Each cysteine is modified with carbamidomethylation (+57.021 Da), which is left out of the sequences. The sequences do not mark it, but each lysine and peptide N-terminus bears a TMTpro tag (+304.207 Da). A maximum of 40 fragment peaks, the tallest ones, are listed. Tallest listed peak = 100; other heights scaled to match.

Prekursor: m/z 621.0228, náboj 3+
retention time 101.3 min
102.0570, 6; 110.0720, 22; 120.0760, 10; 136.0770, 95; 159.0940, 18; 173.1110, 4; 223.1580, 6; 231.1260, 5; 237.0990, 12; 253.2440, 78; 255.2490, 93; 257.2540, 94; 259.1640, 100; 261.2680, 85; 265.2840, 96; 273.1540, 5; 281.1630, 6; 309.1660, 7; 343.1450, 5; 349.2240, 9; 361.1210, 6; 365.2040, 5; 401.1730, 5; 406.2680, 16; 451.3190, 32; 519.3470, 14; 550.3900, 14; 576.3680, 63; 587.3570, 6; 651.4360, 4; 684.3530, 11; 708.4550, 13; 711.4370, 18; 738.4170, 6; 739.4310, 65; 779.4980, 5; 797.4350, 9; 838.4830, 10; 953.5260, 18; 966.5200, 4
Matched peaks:
ion	m/z
y1 +K	451.3190
y2 +V	550.3900
y3 +T	651.4360
y4 +G	708.4550
y5 +A	779.4980
b1 +T	406.2680
b2 +L	519.3470
b3 +G	576.3680
b4 +Y	739.4310
b6 +VD	953.5260
a4	711.4370
immonium Y	136.0770
Candidate sequences: {"TLGYVDEAGTVK": "confident"}
Elemental formula: C71[13C]14H139N15[15N]4O26 | Calculated monoisotopic mass: 1860.0490 Da | Precursor mass error: -1.3 ppm | Backbone bonds with an ion: 10 of 11 | Neutral mass: 1860.047 Da | Stretches of unproven order: V5-D6

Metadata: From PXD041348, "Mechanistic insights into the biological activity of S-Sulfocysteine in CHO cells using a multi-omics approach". Organism(s): Cricetulus griseus. Sample details: run type: fraction series; strain: CHO-K1 GS; material: cells; extract: tryptic peptides, high pH reversed-phase fraction; fraction: fraction 2. Enzyme: trypsin. The instrument used was timsTOF Pro.